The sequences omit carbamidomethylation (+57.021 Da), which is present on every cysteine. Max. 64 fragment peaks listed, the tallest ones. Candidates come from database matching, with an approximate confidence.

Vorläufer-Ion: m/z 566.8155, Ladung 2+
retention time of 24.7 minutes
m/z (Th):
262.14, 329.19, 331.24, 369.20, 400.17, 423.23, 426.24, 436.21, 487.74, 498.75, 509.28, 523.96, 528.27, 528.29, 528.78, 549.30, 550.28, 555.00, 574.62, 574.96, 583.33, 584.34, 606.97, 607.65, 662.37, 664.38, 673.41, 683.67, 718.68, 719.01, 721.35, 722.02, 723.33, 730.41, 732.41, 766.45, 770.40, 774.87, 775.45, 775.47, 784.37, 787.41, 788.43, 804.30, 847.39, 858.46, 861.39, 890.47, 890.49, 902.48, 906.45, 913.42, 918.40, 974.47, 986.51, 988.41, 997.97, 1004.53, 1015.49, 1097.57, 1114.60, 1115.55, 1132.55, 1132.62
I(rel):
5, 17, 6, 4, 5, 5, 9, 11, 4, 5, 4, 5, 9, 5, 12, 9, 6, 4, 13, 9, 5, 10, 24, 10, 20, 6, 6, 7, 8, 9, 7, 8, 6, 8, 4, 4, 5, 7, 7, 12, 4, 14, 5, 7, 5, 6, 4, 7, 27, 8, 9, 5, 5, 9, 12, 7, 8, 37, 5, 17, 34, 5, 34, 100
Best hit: KNDILLSSDK
Probability: 0.99
Monoisotopic mass: 1131.6136 Da
Mass error: +2.6 ppm
Matched intensity: 34%
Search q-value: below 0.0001
Peak annotations:
| m/z | ion |
|---|---|
| 262.14 | y2 |
| 436.21 | y4 |
| 584.34 | b5 |
| 662.37 | y6 |
| 766.45 | b7-H2O |
| 775.45 | y7 |
| 890.49 | y8 |
| 986.51 | b9 |
| 1004.53 | y9 |
| 1132.62 | precursor |

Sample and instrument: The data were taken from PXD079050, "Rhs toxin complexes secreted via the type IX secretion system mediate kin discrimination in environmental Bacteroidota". Organism: Chryseobacterium nematophagum. The sample was digested using trypsin. The experiment used timsTOF HT as its mass spectrometer.